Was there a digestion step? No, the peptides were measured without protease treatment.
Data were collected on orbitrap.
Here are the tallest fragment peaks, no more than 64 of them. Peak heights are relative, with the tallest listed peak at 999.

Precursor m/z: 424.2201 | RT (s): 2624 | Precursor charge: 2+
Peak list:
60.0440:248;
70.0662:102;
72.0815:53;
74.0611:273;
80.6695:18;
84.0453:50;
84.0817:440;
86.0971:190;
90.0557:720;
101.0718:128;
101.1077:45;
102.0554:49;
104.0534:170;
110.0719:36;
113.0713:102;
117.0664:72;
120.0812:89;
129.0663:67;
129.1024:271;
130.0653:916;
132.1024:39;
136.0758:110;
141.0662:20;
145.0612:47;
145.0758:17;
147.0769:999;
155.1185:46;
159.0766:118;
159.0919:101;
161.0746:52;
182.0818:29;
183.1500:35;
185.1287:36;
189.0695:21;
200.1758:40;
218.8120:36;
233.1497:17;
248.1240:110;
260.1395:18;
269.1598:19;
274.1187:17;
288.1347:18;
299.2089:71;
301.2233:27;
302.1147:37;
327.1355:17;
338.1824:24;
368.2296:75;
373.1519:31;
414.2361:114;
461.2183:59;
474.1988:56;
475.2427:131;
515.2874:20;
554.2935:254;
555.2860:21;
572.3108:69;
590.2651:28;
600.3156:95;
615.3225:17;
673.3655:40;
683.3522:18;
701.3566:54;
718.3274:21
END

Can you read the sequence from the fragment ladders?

Neutral precursor mass: 846.426 Da, from m/z 424.2201 at charge 2+.

y ladder, read from the C-terminal end, beginning with water plus a proton (19.018):
y1 90.0557: +71.0379 = A
y2 147.0769: +57.0212 = G
y3 248.1240: +101.0471 = T
Spacing between the final y ion and MH+: 599.31 = an unresolved gap

Reading the b ions from the N-terminus, with a proton (1.007) as the start:
b 299.2089: +298.2016 = an unresolved gap
b 414.2361: +115.0272 = D
b 600.3156: +186.0795 = W
From the end of the b ladder to the whole peptide (MH+, less water): 229.11 = perhaps Q + T (order unknown)

From these steps alone: [298.2016]DWTGA.

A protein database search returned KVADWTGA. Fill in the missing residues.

298.2016: KVA, 298.200 by calculation
Peptide mass: 846.424 Da (calculated).

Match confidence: 99%
Peak annotations: 72.0815 immonium V; 74.0611 immonium T; 84.0817 immonium K-17; 90.0557 y1; 101.1077 a1; 129.0663 y2-18; 147.0769 y2; 159.0919 immonium W; 200.1758 a2; 248.1240 y3; 299.2089 b3; 373.1519 internal ADW; 414.2361 b4; 474.1988 internal ADWT; 600.3156 b5; 683.3522 b6-18